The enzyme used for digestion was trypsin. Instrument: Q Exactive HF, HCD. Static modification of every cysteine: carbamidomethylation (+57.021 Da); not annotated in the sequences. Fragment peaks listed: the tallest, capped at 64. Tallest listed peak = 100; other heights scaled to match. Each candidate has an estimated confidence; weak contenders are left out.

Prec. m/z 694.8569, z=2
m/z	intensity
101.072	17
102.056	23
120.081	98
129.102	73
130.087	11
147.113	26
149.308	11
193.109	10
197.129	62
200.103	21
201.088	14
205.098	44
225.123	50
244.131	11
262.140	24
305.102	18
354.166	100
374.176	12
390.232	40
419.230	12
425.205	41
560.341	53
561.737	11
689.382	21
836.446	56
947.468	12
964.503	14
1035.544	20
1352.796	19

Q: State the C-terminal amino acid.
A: Lysine, symbol K.

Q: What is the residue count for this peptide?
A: It has 12 residues.

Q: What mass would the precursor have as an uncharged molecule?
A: Neutral mass: 1387.699 Da; formula: (m/z − 1.00728) × 2.

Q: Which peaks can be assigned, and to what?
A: 101.072 is immonium Q, 102.056 is immonium E, 120.081 is immonium F, 129.102 is y1-H2O, 130.087 is y1-NH3, 147.113 is y1, 197.129 is a2, 200.103 is int(AQ), 201.088 is int(EA), 225.123 is b2, 244.131 is y2-H2O, 262.140 is y2, 354.166 is b3, 390.232 is y3, 425.205 is b4, 560.341 is y5, 689.382 is y6, 836.446 is y7, 964.503 is y8, 1035.544 is y9

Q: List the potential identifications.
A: (-17.03)-QLEAQFEGIKDK, 99%